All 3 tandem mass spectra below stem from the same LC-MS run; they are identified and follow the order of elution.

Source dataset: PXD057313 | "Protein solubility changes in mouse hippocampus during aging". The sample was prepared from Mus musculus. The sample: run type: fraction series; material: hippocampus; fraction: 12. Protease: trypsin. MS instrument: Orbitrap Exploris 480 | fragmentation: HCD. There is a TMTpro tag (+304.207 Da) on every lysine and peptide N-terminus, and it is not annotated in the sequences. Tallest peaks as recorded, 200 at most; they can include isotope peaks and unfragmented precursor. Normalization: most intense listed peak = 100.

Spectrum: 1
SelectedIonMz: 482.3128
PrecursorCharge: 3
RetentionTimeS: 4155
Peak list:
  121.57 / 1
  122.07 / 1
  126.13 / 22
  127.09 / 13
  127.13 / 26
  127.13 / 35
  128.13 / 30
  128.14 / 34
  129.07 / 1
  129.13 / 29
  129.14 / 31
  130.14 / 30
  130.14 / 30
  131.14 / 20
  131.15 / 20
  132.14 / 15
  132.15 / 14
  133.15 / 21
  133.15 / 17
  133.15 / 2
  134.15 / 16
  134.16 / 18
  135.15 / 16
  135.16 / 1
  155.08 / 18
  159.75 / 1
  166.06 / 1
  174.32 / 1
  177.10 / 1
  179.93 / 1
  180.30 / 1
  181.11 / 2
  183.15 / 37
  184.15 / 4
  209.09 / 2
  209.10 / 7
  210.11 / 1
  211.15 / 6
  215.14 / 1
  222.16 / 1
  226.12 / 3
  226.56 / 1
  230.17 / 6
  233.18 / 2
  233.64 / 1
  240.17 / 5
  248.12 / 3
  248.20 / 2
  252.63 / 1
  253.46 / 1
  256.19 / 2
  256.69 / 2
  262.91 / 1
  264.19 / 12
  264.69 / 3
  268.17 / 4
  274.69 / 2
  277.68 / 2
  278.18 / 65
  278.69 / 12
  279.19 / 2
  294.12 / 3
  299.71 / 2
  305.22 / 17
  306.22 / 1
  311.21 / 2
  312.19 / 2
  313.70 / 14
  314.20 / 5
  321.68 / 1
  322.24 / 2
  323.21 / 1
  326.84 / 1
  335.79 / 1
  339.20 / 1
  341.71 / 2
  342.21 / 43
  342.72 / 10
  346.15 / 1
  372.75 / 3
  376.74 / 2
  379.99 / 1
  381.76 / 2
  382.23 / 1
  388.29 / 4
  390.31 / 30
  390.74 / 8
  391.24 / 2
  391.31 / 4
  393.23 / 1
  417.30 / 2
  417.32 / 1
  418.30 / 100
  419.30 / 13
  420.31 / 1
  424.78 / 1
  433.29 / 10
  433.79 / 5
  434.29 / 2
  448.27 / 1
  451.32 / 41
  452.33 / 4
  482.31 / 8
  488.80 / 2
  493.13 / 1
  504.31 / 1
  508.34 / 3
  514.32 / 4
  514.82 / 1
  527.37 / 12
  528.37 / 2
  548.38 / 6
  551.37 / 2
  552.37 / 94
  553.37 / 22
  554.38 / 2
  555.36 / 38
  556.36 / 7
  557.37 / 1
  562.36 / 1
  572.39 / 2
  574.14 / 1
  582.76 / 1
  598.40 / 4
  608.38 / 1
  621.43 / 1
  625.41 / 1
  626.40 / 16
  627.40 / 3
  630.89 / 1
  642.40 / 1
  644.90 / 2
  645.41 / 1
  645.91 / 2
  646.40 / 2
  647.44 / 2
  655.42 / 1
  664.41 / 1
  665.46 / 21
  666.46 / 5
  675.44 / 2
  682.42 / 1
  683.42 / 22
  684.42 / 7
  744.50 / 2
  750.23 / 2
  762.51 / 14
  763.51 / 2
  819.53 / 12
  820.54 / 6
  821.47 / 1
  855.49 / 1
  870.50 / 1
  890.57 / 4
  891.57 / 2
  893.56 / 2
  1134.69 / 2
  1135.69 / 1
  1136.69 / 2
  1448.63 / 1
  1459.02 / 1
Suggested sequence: IHAGPITK (confidence 99%)
Explained peaks:
m/z 126.13: tag reporter
m/z 127.09: GP-28 internal
m/z 127.13: tag reporter
m/z 127.13: tag reporter
m/z 128.13: tag reporter
m/z 128.14: tag reporter
m/z 129.07: AG internal
m/z 129.13: tag reporter
m/z 129.14: tag reporter
m/z 130.14: tag reporter
m/z 130.14: tag reporter
m/z 131.14: tag reporter
m/z 131.15: tag reporter
m/z 132.14: tag reporter
m/z 132.15: tag reporter
m/z 133.15: tag reporter
m/z 133.15: tag reporter
m/z 133.15: tag reporter
m/z 134.15: tag reporter
m/z 134.16: tag reporter
m/z 135.15: tag reporter
m/z 135.16: tag reporter
m/z 155.08: GP internal
m/z 181.11: HA-28 internal
m/z 183.15: PI-28 internal
m/z 184.15: PI-28 internal iso1
m/z 209.10: HA internal
m/z 210.11: HA internal iso1
m/z 211.15: PI internal
m/z 215.14: IT internal
m/z 226.12: AGP internal
m/z 268.17: GPI internal
m/z 278.18: b2^2+
m/z 278.69: b2^2+ iso1
m/z 279.19: b2^2+ iso2
m/z 305.22: whole tag
m/z 306.22: whole tag iso1
m/z 312.19: PIT internal
m/z 313.70: b3^2+
m/z 314.20: b3^2+ iso1
m/z 339.20: AGPI internal
m/z 342.21: b4^2+
m/z 342.72: b4^2+ iso1
m/z 372.75: y4-18^2+
m/z 381.76: y4^2+
m/z 390.31: a1
m/z 390.74: b5^2+
m/z 391.24: b5^2+ iso1
m/z 391.31: a1 iso1
m/z 418.30: b1
m/z 419.30: b1 iso1
m/z 420.31: b1 iso2
m/z 451.32: y1
m/z 452.33: y1 iso1
m/z 482.31: prec^3+
m/z 488.80: b7-18^2+
m/z 514.32: y7^2+
m/z 514.82: y7^2+ iso1
m/z 527.37: a2
m/z 528.37: a2 iso1
m/z 552.37: y2
m/z 553.37: y2 iso1
m/z 554.38: y2 iso2
m/z 555.36: b2
m/z 556.36: b2 iso1
m/z 557.37: b2 iso2
m/z 598.40: a3
m/z 608.38: b3-18
m/z 626.40: b3
m/z 627.40: b3 iso1
m/z 647.44: y3-18
m/z 655.42: a4
m/z 665.46: y3
m/z 666.46: y3 iso1
m/z 683.42: b4
m/z 684.42: b4 iso1
m/z 744.50: y4-18
m/z 762.51: y4
m/z 763.51: y4 iso1
m/z 819.53: y5
m/z 820.54: y5 iso1
m/z 890.57: y6
m/z 891.57: y6 iso1
m/z 893.56: b6

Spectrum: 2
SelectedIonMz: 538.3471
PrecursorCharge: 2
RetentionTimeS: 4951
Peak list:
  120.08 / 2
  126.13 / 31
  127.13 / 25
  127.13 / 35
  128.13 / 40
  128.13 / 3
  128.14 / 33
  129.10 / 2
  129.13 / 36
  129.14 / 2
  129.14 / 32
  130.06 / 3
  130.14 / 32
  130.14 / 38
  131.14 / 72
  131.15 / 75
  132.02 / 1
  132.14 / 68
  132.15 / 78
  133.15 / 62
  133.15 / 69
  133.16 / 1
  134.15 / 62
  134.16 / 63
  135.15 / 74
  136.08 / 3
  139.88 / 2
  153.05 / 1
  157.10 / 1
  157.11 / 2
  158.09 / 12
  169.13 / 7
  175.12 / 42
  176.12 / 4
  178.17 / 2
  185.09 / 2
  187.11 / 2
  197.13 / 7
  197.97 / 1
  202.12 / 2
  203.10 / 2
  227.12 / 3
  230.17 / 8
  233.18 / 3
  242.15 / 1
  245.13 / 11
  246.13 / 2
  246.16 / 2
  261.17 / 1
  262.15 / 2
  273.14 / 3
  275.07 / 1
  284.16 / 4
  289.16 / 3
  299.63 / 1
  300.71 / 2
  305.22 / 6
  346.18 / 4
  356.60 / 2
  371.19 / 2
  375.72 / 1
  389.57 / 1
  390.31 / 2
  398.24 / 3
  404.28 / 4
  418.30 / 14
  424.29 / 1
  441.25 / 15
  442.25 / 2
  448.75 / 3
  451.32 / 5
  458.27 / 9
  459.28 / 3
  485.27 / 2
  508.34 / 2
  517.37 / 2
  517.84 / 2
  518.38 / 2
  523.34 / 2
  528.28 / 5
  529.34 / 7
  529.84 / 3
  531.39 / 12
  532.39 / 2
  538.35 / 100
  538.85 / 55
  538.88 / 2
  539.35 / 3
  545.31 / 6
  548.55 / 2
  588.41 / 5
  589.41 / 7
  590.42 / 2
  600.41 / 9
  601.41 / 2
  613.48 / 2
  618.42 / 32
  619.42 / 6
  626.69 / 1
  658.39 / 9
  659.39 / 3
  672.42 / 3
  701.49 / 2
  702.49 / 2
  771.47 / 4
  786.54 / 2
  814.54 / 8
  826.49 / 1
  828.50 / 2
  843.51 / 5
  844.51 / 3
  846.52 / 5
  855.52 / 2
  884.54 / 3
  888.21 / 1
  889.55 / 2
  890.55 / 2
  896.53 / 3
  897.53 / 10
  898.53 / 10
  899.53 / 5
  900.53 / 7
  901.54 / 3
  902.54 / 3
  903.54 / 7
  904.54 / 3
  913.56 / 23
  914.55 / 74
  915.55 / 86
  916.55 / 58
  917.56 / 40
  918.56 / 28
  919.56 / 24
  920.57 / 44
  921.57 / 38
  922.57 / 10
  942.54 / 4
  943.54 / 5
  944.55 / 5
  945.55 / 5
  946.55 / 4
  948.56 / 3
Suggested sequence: LLSPVSR (confidence 85%); or something else (confidence 15%)
Explained peaks:
m/z 126.13: tag reporter
m/z 127.13: tag reporter
m/z 127.13: tag reporter
m/z 128.13: tag reporter
m/z 128.13: tag reporter
m/z 128.14: tag reporter
m/z 129.13: tag reporter
m/z 129.14: tag reporter
m/z 129.14: tag reporter
m/z 130.14: tag reporter
m/z 130.14: tag reporter
m/z 131.14: tag reporter
m/z 131.15: tag reporter
m/z 132.14: tag reporter
m/z 132.15: tag reporter
m/z 133.15: tag reporter
m/z 133.15: tag reporter
m/z 133.16: tag reporter
m/z 134.15: tag reporter
m/z 134.16: tag reporter
m/z 135.15: tag reporter
m/z 157.11: y1-18
m/z 158.09: y1-17
m/z 175.12: y1
m/z 176.12: y1 iso1
m/z 245.13: y2-17
m/z 246.13: y2-17 iso1
m/z 262.15: y2
m/z 284.16: SPV internal
m/z 305.22: whole tag
m/z 371.19: SPVS internal
m/z 390.31: a1
m/z 418.30: b1
m/z 441.25: y4-17
m/z 442.25: y4-17 iso1
m/z 458.27: y4
m/z 459.28: y4 iso1
m/z 528.28: y5-17
m/z 529.34: prec-18^2+
m/z 529.84: prec-18^2+ iso1
m/z 531.39: b2
m/z 532.39: b2 iso1
m/z 538.35: prec^2+
m/z 538.85: prec^2+ iso1
m/z 539.35: prec^2+ iso2
m/z 545.31: y5
m/z 600.41: b3-18
m/z 601.41: b3-18 iso1
m/z 618.42: b3
m/z 619.42: b3 iso1
m/z 658.39: y6
m/z 659.39: y6 iso1
m/z 786.54: a5
m/z 814.54: b5

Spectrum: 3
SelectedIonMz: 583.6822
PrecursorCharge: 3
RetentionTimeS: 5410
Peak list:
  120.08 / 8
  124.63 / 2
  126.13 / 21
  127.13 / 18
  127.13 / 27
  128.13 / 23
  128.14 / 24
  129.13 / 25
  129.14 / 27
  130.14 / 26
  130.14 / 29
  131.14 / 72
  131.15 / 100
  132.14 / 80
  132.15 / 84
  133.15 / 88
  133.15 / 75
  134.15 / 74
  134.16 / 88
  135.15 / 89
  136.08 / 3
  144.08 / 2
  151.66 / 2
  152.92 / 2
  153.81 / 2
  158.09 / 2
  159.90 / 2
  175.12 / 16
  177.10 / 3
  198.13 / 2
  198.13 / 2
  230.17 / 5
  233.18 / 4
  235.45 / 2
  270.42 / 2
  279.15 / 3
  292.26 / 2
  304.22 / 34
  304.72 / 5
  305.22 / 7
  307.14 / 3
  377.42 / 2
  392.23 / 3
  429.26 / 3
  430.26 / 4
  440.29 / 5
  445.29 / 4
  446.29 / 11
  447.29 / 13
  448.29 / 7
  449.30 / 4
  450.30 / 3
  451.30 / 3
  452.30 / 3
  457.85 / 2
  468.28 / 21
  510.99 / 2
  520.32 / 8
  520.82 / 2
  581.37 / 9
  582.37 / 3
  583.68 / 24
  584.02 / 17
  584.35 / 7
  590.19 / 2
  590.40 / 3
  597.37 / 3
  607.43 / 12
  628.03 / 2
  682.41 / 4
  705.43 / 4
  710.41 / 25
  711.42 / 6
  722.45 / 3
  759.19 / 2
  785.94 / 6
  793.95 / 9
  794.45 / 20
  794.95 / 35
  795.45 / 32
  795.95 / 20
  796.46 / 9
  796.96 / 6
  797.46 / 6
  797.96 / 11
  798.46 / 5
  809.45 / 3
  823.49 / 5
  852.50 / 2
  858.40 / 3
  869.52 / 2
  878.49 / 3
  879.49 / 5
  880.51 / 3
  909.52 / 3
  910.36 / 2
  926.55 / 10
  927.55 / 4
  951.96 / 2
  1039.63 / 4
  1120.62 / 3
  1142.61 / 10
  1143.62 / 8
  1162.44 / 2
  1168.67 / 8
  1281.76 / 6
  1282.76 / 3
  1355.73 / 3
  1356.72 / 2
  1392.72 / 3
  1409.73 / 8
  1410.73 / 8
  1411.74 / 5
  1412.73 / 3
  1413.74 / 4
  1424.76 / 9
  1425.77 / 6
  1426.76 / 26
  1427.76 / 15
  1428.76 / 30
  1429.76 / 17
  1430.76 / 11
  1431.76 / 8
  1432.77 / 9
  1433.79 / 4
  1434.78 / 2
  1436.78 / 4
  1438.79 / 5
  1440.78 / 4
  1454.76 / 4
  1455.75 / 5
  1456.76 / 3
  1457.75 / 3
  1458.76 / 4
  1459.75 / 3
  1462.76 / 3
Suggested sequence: YIEIGFDKR (confidence 99%)
Explained peaks:
m/z 120.08: imm(F)
m/z 126.13: tag reporter
m/z 127.13: tag reporter
m/z 127.13: tag reporter
m/z 128.13: tag reporter
m/z 128.14: tag reporter
m/z 129.13: tag reporter
m/z 129.14: tag reporter
m/z 130.14: tag reporter
m/z 130.14: tag reporter
m/z 131.14: tag reporter
m/z 131.15: tag reporter
m/z 132.14: tag reporter
m/z 132.15: tag reporter
m/z 133.15: tag reporter
m/z 133.15: tag reporter
m/z 134.15: tag reporter
m/z 134.16: tag reporter
m/z 135.15: tag reporter
m/z 136.08: imm(Y)
m/z 158.09: y1-17
m/z 175.12: y1
m/z 304.22: y2^2+
m/z 304.72: y2^2+ iso1
m/z 305.22: whole tag
m/z 440.29: a1
m/z 468.28: b1
m/z 520.32: y6^2+
m/z 520.82: y6^2+ iso1
m/z 581.37: b2
m/z 582.37: b2 iso1
m/z 583.68: prec^3+
m/z 584.02: prec^3+ iso1
m/z 584.35: prec^3+ iso2
m/z 590.40: y2-17
m/z 607.43: y2
m/z 682.41: a3
m/z 705.43: y3-17
m/z 710.41: b3
m/z 711.42: b3 iso1
m/z 722.45: y3
m/z 823.49: b4
m/z 852.50: y4-17
m/z 869.52: y4
m/z 880.51: b5
m/z 909.52: y5-17
m/z 926.55: y5
m/z 927.55: y5 iso1
m/z 1039.63: y6
m/z 1142.61: b7
m/z 1143.62: b7 iso1
m/z 1168.67: y7
m/z 1281.76: y8
m/z 1282.76: y8 iso1